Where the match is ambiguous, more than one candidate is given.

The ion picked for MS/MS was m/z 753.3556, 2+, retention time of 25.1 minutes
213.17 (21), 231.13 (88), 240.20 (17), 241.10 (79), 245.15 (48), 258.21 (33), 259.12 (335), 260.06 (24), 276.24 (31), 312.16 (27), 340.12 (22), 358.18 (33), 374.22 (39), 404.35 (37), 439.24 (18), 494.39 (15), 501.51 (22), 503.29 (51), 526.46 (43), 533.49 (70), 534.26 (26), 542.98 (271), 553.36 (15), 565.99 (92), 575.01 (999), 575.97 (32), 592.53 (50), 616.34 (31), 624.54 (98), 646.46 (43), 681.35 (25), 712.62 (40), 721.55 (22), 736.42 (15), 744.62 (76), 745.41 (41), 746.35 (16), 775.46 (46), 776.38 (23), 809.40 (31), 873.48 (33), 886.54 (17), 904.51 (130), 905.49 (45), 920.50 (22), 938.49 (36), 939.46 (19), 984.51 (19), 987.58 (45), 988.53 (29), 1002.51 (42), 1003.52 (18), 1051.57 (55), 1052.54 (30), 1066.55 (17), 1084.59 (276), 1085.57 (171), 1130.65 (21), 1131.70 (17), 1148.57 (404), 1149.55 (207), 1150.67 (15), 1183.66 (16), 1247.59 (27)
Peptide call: EEVPM(ox)EEIEKEK
ID confidence: 99%
Mods: oxidation on M5 | Error: -0.0 ppm | Matched intensity: 71% | Backbone bonds with an ion: 8 of 11 | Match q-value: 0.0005 | Precursor neutral mass: 1504.697 Da
Fragment annotation:
  575.01 y9 2+
  1148.57 y9
  259.12 b2
  1084.59 b9-H2O
  1149.55 y9 13C
  1085.57 b9-H2O 13C
  904.51 y7
  624.54 y10 2+
  565.99 y9-H2O 2+
  231.13 a2
  241.10 b2-H2O
  1051.57 y8
  775.46 y6
  905.49 y7 13C
  646.46 y5
  526.46 y8 2+
  404.35 y3
  358.18 b3
  258.21 y2-H2O
  276.24 y2
  1052.54 y8 13C
  1247.59 y10
  776.38 y6 13C
  340.12 b3-H2O
  1130.65 y9-H2O
  1131.70 y9-H2O 13C

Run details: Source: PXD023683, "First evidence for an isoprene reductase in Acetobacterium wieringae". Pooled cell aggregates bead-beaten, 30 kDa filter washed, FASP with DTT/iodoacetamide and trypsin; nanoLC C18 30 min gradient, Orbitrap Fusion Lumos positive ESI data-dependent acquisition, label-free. Sample details: organism: enrichment culture (Acetobacterium wieringae and Comamonas sp.); material: cells; medium: H2/bicarbonate minimal medium; treatment: isoprene; time: 10 days. The digest was prepared with trypsin. Fragment spectra were generated by HCD and measured on Orbitrap Fusion Lumos. The fragment scans are low resolution (about ±0.5 m/z).